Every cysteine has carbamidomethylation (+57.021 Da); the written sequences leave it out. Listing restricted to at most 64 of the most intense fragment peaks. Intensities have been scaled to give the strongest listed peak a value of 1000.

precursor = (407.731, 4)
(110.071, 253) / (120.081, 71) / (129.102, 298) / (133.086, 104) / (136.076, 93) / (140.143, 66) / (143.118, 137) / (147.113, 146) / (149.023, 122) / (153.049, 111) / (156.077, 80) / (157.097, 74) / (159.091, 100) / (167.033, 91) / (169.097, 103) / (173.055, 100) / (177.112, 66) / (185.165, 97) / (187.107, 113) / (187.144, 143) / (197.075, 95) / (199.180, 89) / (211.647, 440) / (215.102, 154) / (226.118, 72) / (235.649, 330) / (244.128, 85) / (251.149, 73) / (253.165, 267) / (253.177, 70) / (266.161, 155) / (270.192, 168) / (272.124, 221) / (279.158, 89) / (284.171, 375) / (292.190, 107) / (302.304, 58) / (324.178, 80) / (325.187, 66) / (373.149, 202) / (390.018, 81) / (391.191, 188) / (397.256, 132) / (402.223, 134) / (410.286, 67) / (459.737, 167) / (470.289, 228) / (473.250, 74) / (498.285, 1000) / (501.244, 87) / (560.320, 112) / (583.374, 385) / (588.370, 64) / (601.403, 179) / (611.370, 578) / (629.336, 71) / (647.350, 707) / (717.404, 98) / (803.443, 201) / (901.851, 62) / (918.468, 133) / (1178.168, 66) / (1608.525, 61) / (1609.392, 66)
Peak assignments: [(147.113, "y1 +K"), (284.171, "y2 +H"), (397.256, "y3 +L"), (560.320, "y4 +Y"), (647.350, "y5 +S"), (324.178, "y5^2"), (803.443, "y7 +GV"), (402.223, "y7^2"), (918.468, "y8 +D"), (459.737, "y8^2"), (270.192, "b2 +LR"), (498.285, "b4 +PM"), (611.370, "b5 +I"), (129.102, "y1-H2O"), (266.161, "y2-H2O"), (629.336, "y5-H2O"), (253.165, "b2-NH3"), (470.289, "a4"), (583.374, "a5"), (157.097, "int GV"), (169.097, "int VS-H2O"), (173.055, "int DG"), (187.107, "int VS"), (215.102, "int VD"), (226.118, "int GVS-H2O"), (244.128, "int GVS"), (251.149, "int LH"), (272.124, "int VDG"), (501.244, "int SYLH"), (110.071, "imm(H)"), (136.076, "imm(Y)")]
Proposed peptide: LRPMIVDGVSYLHK, probability 99%
Chemical formula: C74H122N20O19S
Cleavages seen: 10 of 13
Taxon: Phaffia rhodozyma
Precursor neutral mass: 1626.895 Da
Residues whose order the peaks leave open: L1-R2, P3-M4, G8-V9

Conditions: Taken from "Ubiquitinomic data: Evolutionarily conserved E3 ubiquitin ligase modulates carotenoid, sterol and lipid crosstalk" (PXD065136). Derived from Phaffia rhodozyma. Recorded for this sample: strain: CBS 6938; material: cells; time: 12 h culture; extract: K-ε-GG ubiquitin remnant peptide enrichment. The proteins were cleaved with trypsin. Data were collected with HCD fragmentation on Q Exactive HF-X.